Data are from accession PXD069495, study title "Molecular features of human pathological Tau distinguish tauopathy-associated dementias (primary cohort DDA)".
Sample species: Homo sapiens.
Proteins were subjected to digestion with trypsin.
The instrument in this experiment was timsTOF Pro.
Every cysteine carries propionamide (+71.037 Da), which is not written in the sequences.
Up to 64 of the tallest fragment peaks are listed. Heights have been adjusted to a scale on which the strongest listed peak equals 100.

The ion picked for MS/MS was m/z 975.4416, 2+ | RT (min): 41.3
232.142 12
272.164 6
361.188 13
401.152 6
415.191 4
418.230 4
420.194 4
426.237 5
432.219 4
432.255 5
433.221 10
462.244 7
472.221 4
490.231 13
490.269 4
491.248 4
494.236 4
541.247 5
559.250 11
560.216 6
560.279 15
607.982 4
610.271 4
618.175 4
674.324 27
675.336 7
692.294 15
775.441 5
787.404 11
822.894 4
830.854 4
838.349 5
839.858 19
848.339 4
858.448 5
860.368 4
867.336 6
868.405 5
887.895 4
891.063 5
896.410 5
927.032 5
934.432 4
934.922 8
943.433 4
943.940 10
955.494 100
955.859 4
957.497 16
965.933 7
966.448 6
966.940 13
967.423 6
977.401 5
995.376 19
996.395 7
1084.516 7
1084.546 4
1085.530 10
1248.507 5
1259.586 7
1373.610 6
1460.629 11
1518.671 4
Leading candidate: ASIM(+15.99)ASDCEPALNQAEGR
Estimated confidence: high, 99%
Lower-ranked matches: none
Calculated mass: 1948.8619 Da
Precursor mass error: +3.5 ppm
Backbone bonds with an ion: 14 of 17
Protein match: Neurochondrin (NCDN, Q9UBB6)
Location: 15-32
Order not shown by the fragments: A1-S2, M4-A5, G17-R18
Peak annotations: 955.494 [y9] | 674.324 [y6] | 839.858 [y15++] | 995.376 [b9] | 560.279 [y5] | 692.294 [b7] | 490.231 [b5] | 966.940 [parent-NH3++] | 361.188 [y3] | 232.142 [y2] | 559.250 [b6-H2O] | 1460.629 [y13] | 787.404 [y7] | 401.152 [int CEP] | 272.164 [b3] | 1373.610 [y12] | 966.448 [parent-H2O++] | 858.448 [y8] | 896.410 [y16++] | 426.237 [b5-CH4SO] | 830.854 [y15-H2O++] | 472.221 [b5-H2O] | 887.895 [y16-NH3++] | 432.219 [y4] | 1518.671 [b14] | 848.339 [b8-H2O] | 415.191 [y4-NH3] | 1084.546 [y10]